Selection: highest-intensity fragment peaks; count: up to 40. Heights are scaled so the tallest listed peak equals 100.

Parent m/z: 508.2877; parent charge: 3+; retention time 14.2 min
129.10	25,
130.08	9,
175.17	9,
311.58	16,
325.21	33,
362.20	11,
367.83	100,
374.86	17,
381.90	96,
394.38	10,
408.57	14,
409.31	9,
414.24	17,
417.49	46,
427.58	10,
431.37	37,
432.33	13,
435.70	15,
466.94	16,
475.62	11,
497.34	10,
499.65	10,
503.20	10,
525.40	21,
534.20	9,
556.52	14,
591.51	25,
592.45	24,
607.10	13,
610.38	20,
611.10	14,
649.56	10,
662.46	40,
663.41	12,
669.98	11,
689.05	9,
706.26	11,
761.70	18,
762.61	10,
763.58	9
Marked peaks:
b6 2+: 325.21
y4: 362.20
y13 3+: 409.31
b8 2+: 431.37
y6: 534.20
y7: 591.51
b6: 649.56
y8: 662.46
y8 13C: 663.41
y14 2+: 669.98
b15 2+: 689.05
y9: 761.70
Sequence: LANRHGLVAGATGTGK
Reliability: secure
Formula: C64H111N23O20; Bond coverage: 9 of 15; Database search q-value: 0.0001; Neutral mass: 1521.841 Da

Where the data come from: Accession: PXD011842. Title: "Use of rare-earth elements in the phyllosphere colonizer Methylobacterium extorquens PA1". The sample is from Methylorubrum extorquens PA1. Conditions of this sample: strain: PA1; material: bacterial cells. The sample was digested using trypsin. Mass spectrometer Orbitrap Fusion, fragmentation HCD. Fragment m/z values are accurate only to about 0.5.